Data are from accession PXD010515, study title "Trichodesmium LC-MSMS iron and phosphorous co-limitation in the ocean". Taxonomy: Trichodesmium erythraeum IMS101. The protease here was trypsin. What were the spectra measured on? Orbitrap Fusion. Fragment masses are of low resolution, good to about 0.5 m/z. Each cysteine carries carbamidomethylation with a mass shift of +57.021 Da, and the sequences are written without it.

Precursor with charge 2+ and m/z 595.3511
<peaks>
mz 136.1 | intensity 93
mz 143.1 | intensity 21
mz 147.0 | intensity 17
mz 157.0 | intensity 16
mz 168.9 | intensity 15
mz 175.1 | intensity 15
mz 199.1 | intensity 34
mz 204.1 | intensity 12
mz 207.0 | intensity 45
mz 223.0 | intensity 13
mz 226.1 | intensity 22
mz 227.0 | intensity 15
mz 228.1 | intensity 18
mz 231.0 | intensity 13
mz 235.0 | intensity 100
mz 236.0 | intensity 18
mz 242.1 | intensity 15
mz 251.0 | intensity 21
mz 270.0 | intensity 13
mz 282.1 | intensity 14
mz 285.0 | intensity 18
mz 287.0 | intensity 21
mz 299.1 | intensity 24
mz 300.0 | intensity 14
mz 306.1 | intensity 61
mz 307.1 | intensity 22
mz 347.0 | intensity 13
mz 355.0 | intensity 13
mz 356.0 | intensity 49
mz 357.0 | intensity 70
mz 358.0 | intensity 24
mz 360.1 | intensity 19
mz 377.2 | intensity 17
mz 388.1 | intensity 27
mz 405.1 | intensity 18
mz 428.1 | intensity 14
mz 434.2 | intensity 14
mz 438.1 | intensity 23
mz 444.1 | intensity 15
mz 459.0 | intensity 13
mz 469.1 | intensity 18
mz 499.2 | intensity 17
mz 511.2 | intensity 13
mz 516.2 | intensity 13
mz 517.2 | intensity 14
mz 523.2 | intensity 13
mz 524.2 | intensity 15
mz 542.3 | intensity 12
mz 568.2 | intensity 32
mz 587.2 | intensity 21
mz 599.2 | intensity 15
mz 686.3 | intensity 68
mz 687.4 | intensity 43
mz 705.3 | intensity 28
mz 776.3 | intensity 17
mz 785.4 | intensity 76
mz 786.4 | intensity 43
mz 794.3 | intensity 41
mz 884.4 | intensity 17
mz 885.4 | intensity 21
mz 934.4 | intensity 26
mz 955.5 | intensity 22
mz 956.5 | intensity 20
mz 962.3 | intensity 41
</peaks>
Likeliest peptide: YAAVVGLQGLAK
How sure: 0.99
Mods: none
Elemental formula: C55H92N14O15
Monoisotopic mass: 1188.6867 Da
Mass error: +0.8 ppm
Bond coverage: 7 of 11
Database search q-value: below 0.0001
Residues whose order the peaks leave open: Y1-A2, G6-L7, G9-A11
Ion assignments: 147.0 y1, 388.1 y4, 516.2 y5, 686.3 y7, 785.4 y8, 884.4 y9, 955.5 y10, 235.0 b2, 306.1 b3, 405.1 b4, 207.0 a2, 377.2 a4, 786.4 y8+i